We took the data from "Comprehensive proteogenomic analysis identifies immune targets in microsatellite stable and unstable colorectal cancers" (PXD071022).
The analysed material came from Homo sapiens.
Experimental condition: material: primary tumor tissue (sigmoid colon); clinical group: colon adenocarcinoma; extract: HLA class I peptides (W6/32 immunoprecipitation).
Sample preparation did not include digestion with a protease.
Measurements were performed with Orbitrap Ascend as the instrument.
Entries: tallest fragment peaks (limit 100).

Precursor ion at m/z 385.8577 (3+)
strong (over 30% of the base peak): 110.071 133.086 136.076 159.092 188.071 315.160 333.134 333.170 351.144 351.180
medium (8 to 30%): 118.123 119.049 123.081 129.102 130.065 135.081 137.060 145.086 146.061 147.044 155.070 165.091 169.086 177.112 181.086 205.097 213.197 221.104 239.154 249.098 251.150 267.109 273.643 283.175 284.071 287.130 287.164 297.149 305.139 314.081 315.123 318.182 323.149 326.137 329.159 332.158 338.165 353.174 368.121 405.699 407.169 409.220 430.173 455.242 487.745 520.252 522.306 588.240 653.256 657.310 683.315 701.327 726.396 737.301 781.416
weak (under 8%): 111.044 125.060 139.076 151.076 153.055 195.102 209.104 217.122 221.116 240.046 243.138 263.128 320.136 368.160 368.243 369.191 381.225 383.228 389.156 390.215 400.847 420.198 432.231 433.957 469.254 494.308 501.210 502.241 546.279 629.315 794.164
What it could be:
- YEHASIHLW: 99%
Chemical formula: C55H74N14O14
Mass error: +0.3 ppm
Bond coverage: 7 of 8
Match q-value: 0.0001
Protein's organism: Homo sapiens
Order not shown by the fragments: Y1-E2
Annotated peaks: 110.071 is imm(H) | 136.076 is imm(Y) | 159.092 is imm(W) | 205.097 is y1 | 318.182 is y2 | 409.220 is int HASI | 430.173 is b3 | 432.231 is y7 2+ | 455.242 is y3 | 487.745 is y8-H2O 2+ | 501.210 is b4 | 588.240 is b5 | 683.315 is b6-H2O | 701.327 is b6 | 726.396 is y6